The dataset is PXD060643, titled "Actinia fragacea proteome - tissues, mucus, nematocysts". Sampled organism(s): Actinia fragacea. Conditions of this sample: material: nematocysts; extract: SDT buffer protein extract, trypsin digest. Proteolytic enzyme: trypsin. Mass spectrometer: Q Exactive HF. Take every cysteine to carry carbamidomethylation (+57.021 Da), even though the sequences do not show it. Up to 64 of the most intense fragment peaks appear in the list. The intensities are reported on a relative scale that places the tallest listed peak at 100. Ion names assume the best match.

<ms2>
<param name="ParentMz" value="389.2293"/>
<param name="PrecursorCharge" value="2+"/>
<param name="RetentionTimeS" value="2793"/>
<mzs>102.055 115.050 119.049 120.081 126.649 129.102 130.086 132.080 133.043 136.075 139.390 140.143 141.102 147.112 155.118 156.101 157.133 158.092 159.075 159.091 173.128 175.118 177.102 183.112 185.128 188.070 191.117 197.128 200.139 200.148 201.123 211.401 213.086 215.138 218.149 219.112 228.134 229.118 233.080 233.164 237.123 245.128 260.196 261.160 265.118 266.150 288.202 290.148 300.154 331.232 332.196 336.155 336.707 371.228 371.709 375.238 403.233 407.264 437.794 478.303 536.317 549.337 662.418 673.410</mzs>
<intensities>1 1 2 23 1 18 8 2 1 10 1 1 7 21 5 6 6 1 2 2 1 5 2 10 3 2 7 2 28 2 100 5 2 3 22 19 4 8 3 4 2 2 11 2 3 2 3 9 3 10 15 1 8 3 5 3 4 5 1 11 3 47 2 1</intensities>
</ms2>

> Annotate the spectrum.
y1 +K = 147.112; y2 +A = 218.149; y3 +L = 331.232; y4 +F = 478.303; y5 +A = 549.337; y6 +I = 662.418; b2 +DI = 229.118; b3 +A = 300.154; y1-H2O = 129.102; y1-NH3 = 130.086; y2-H2O = 200.139; a2 = 201.123; int IA-CO = 157.133; int IA = 185.128; int AF-CO = 191.117; int AF = 219.112; int FL-CO = 233.164; int FL = 261.160; int IAF = 332.196; int AFLA = 403.233; imm. F = 120.081

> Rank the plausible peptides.
DIAFLAK (99%)

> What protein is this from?
Uncharacterized protein YMR196W-like isoform X1 (LOC116293963, A0A6P8HXD4, Actinia tenebrosa), residues 554 to 560.